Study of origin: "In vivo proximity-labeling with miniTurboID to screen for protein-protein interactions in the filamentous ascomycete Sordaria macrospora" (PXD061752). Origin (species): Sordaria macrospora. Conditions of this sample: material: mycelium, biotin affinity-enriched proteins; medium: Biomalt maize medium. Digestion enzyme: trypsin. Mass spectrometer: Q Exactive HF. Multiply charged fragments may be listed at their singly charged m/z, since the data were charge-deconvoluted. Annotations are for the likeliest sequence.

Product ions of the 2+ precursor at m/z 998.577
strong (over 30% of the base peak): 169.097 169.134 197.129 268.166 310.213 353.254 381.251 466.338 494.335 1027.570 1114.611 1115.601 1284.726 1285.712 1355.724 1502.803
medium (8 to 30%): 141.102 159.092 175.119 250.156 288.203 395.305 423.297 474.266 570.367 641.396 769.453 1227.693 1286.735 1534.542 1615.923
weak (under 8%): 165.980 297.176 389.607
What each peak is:
141.102	a2
169.097	b2
169.134	int PV-CO
175.119	y1
197.129	int PV
250.156	b3-H2O
268.166	b3
288.203	y2
310.213	int PVL
353.254	a4
381.251	b4
423.297	int PVLI
466.338	a5
474.266	y4
494.335	b5
570.367	int PVLIF
641.396	b6
769.453	b8
1027.570	y9
1114.611	y10
1227.693	y11
1284.726	y12
1502.803	y14
1615.923	y15
Interpretation: APVLIFAGISPITIEGELR
Probability: 0.99
Modified residues: none
Formula: C93H154N22O26
Bonds covered: 12 of 18
Protein match: Pyruvate decarboxylase (SMACR_04539, A0A8S8ZR47)
Protein's organism: Sordaria macrospora
Measured neutral mass: 1995.139 Da